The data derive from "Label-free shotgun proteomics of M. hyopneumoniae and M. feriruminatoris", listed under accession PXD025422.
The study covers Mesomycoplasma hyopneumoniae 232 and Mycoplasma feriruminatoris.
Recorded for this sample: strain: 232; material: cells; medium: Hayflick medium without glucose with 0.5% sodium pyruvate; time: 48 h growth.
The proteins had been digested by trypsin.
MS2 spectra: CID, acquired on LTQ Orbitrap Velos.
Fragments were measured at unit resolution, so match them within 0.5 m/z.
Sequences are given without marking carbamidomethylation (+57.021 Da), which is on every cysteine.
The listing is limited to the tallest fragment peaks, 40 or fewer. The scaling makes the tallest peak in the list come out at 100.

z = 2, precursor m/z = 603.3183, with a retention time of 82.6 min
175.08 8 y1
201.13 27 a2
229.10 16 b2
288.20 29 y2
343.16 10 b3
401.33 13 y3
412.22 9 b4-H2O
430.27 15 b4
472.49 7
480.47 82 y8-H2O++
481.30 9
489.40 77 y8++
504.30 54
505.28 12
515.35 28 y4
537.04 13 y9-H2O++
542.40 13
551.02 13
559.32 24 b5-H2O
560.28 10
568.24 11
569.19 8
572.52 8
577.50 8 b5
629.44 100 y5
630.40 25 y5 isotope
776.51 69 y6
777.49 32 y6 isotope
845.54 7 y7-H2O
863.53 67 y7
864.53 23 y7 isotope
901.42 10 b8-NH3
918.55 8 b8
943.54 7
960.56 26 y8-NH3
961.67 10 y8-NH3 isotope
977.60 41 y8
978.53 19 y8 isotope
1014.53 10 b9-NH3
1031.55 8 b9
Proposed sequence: DLNSFNNLLR, 99%
PTMs: none
Calculated mass: 1204.6200 Da
Bonds covered: 8 of 9
Protein: P60-like lipoprotein (mhp364, Q600U0)
Location: 246-255
Neutral mass: 1204.622 Da